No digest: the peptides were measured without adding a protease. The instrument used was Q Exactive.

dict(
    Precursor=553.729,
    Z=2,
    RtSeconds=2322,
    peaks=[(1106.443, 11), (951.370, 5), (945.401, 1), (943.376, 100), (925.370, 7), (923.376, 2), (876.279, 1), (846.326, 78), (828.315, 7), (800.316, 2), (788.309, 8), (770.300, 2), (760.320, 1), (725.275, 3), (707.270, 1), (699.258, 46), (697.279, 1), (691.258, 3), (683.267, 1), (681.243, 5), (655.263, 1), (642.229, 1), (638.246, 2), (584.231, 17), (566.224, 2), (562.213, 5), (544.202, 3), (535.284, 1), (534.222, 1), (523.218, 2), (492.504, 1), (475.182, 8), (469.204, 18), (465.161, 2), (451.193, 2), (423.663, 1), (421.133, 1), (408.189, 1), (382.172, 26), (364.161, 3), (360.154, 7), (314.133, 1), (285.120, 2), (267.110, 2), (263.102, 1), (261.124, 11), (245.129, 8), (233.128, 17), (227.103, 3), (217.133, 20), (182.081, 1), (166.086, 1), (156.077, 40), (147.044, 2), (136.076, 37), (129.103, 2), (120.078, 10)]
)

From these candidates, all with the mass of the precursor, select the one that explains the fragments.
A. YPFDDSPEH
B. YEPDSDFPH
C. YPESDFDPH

Best fit: A

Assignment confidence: very strong
Annotated peaks:
136.076 → imm(Y)
156.077 → y1
217.133 → PF-CO internal
227.103 → PE internal
233.128 → a2
245.129 → PF internal
261.124 → b2
263.102 → FD internal
267.110 → y2-H2O
285.120 → y2
314.133 → SPE internal
360.154 → PFD internal
364.161 → y3-H2O
382.172 → y3
408.189 → b3
423.663 → y7^2
451.193 → y4-H2O
465.161 → FDDS internal
469.204 → y4
475.182 → PFDD internal
523.218 → b4
562.213 → PFDDS internal
566.224 → y5-H2O
584.231 → y5
638.246 → b5
681.243 → y6-H2O
697.279 → a6
699.258 → y6
707.270 → b6-H2O
725.275 → b6
828.315 → y7-H2O
846.326 → y7
923.376 → a8
925.370 → y8-H2O
943.376 → y8
951.370 → b8
1106.443 → p